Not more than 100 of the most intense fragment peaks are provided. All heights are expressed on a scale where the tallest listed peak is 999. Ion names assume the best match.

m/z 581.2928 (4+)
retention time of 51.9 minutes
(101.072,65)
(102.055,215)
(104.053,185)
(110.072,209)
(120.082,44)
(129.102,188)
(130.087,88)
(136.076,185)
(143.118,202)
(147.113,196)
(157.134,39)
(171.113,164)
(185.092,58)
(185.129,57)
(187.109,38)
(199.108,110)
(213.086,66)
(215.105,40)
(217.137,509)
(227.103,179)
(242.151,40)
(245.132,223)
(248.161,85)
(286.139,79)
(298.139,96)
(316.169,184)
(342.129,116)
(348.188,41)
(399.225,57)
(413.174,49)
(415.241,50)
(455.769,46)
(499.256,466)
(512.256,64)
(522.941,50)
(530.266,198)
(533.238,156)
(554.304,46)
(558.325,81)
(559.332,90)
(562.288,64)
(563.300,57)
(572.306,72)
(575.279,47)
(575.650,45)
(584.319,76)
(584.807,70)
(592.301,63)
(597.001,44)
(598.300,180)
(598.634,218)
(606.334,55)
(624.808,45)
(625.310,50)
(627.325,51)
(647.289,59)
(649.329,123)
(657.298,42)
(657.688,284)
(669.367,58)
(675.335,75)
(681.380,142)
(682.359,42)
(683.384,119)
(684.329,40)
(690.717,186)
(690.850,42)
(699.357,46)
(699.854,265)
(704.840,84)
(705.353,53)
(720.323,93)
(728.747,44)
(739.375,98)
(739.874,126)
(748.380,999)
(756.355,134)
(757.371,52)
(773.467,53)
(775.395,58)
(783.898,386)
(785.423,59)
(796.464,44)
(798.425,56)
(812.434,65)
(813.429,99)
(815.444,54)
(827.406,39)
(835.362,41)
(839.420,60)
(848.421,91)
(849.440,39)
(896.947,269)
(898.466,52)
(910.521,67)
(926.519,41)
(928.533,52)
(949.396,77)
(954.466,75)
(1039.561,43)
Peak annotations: 147.113 -> y1 +K; 248.161 -> y2 +T; 773.467 -> y7; 910.521 -> y8 +H; 455.769 -> y8++; 1039.561 -> y9 +E; 584.807 -> y10++ +E; 649.329 -> y11++ +E; 699.854 -> y12++ +T; 748.380 -> y13++ +P; 499.256 -> y13+++; 783.898 -> y14++ +A; 522.941 -> y14+++; 848.421 -> y15++ +E; 896.947 -> y16++ +P; 598.300 -> y16+++; 954.466 -> y17++ +D; 245.132 -> b2 +ML; 316.169 -> b3 +A; 415.241 -> b4 +V; 530.266 -> b5 +D; 627.325 -> b6 +P; 756.355 -> b7 +E; 827.406 -> b8 +A; 129.102 -> y1-H2O; 130.087 -> y1-NH3; 690.850 -> y12-H2O++; 739.375 -> y13-H2O++; 739.874 -> y13-NH3++; 775.395 -> y14-NH3++; 839.420 -> y15-H2O++; 512.256 -> b5-H2O; 217.137 -> a2; 143.118 -> AV-CO internal; 157.134 -> LA-CO internal; 171.113 -> AV internal; 185.092 -> DP-CO internal; 185.129 -> LA internal; 187.109 -> VD-CO internal; 199.108 -> PT internal; 213.086 -> DP internal; 215.105 -> VD internal; 227.103 -> PE internal; 286.139 -> AVD internal; 298.139 -> PEA internal; 342.129 -> DPE internal; 399.225 -> LAVD internal; 101.072 -> imm Q; 102.055 -> imm E; 104.053 -> imm M; 110.072 -> imm H; 598.634 -> y16+++ 13C
Ranking:
1) MLAVDPEAPTEEEHAQRAVTK	confident, 99%
Mass error: +4.3 ppm
Matched intensity: 69%
Backbone bonds with an ion: 15 of 20
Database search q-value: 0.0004
Observed mass: 2321.142 Da
Order taken from the database: M1-L2, A15-V19

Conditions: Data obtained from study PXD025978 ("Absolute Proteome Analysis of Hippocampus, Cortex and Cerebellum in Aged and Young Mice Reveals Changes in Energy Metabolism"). The biological material was derived from Mus musculus. The sample: strain: C57BL/10J; extract: SDS lysate, MED FASP LysC and trypsin digest. Proteins were cut into peptides with trypsin. MS/MS on Q Exactive HF, fragmentation by HCD.